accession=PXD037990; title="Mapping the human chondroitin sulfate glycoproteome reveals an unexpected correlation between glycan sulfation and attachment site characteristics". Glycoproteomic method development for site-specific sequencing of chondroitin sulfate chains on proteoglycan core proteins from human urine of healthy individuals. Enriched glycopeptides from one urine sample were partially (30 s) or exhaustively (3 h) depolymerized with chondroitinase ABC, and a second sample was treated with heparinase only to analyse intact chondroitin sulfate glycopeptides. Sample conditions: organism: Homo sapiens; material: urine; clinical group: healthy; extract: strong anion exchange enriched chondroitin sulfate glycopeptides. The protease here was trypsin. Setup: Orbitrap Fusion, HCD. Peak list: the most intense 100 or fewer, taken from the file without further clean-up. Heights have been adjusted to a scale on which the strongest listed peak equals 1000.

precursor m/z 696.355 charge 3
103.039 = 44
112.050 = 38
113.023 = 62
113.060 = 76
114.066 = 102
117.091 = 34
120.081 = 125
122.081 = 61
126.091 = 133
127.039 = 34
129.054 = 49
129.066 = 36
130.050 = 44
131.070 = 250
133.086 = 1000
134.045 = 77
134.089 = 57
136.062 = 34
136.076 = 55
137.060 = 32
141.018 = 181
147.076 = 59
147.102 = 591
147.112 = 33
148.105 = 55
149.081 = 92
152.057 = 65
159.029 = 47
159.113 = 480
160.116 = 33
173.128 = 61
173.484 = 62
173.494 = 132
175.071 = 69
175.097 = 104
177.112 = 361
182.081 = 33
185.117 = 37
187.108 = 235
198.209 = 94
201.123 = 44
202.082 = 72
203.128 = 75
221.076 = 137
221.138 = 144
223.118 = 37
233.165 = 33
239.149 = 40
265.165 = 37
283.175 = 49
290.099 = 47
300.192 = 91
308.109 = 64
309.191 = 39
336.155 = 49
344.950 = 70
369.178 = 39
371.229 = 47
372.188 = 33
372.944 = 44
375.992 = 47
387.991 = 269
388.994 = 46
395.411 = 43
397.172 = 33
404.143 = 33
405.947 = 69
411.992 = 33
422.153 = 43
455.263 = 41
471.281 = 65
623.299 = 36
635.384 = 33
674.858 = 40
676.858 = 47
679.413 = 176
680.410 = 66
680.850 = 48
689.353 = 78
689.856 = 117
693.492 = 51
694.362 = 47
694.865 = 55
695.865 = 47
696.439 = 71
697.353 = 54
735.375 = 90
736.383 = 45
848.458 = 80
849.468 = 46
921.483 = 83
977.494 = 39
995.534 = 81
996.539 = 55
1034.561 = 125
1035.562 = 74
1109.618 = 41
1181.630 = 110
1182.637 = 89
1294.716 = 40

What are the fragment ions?
| m/z | ion |
|---|---|
| 159.113 | a2 |
| 187.108 | b2 |
| 221.076 | y2 |
| 120.081 | imm F |
| 1034.561 | b10 |
| 1181.630 | b11 |
| 300.192 | b3 |
| 1182.637 | b11 M+1 |
| 921.483 | b9 |
| 134.045 | y1 |
| 1035.562 | b10 M+1 |
| 308.109 | y3 |
| 371.229 | b4 |
| 290.099 | y3-H2O |
| 422.153 | y4 |
| 1294.716 | b12 |
| 372.188 | int IGSN |
| 160.116 | a2 M+1 |
| 404.143 | y4-H2O |

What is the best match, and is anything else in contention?
SVLAADNHLIFIGSNINSSD
Assignment confidence: high

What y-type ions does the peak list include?
y1, y2, y3 and y4.

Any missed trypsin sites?
No.